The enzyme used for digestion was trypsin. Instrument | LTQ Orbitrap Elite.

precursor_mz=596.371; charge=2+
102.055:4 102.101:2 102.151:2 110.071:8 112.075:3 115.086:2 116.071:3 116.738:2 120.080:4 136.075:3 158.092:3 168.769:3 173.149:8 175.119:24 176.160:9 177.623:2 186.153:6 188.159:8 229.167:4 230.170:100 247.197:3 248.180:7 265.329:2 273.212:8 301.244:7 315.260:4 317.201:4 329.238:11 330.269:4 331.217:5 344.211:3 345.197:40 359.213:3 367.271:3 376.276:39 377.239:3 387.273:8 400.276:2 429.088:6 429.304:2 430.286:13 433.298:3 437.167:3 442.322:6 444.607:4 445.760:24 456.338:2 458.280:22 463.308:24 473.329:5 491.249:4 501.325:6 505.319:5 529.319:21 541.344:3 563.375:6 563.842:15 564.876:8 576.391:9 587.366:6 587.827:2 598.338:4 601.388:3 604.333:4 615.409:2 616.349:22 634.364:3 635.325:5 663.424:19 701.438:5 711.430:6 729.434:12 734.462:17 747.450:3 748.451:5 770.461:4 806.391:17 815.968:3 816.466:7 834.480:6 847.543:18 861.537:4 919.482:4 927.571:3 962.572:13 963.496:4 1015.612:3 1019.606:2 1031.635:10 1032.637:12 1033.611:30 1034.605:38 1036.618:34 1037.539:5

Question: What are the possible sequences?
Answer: [TMT6plex]-DLASLSK[TMT6plex] 99%

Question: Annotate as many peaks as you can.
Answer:
whole tag: 230.170
b1: 345.197
y1: 376.276
y2: 463.308
b2: 458.280
b4: 616.349
b3: 529.319
y4: 663.424
y6: 847.543
y5: 734.462
a2: 430.286
b5: 729.434
y3: 576.391
b6: 816.466
b5-H2O: 711.430
a3: 501.325
precursor-H2O^2: 587.366
a5: 701.438
b4-H2O: 598.338
a1: 317.201

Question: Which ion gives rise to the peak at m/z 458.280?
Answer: The peak at m/z 458.280 is the ion b2, which here means the first 2 residues (DL), charge 1+.